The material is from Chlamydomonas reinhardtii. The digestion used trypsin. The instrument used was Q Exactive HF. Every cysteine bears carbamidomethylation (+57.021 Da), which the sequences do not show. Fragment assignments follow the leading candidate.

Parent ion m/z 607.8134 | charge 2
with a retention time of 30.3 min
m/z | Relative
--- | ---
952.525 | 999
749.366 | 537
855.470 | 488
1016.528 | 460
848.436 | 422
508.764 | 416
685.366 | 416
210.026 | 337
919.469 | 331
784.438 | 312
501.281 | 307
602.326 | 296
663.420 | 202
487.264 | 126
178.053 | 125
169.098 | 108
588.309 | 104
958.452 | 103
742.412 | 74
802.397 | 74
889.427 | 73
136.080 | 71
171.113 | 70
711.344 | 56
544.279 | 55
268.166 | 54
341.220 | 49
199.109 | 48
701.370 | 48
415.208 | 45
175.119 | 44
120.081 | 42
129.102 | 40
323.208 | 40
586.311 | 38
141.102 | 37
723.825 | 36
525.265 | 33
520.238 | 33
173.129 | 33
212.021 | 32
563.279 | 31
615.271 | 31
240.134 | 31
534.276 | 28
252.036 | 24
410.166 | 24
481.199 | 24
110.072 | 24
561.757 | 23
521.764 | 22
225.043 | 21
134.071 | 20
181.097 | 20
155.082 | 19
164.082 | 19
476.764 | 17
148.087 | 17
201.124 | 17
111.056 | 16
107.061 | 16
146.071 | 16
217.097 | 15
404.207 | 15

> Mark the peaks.
952.525: y10-CH4SO; 749.366: y7; 855.470: y9-CH4SO; 1016.528: y10; 848.436: y8; 508.764: y10(2+); 685.366: y7-CH4SO; 919.469: y9; 784.438: y8-CH4SO; 501.281: y5; 602.326: y6; 171.113: a2; 268.166: a3; 199.109: b2; 175.119: y1; 181.097: b2-H2O; 476.764: y10-CH4SO(2+)

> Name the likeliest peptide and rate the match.
PTPAVM[Oxidation]TPTGAR (prob. 0.99)

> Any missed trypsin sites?
Count: 0.

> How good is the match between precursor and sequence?
Theoretical m/z 607.8135; mass error -0.2 ppm.

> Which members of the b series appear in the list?
b2.

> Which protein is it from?
Uncharacterized protein (CHLRE_02g098500v5, A0A2K3E251), residues 2 to 13.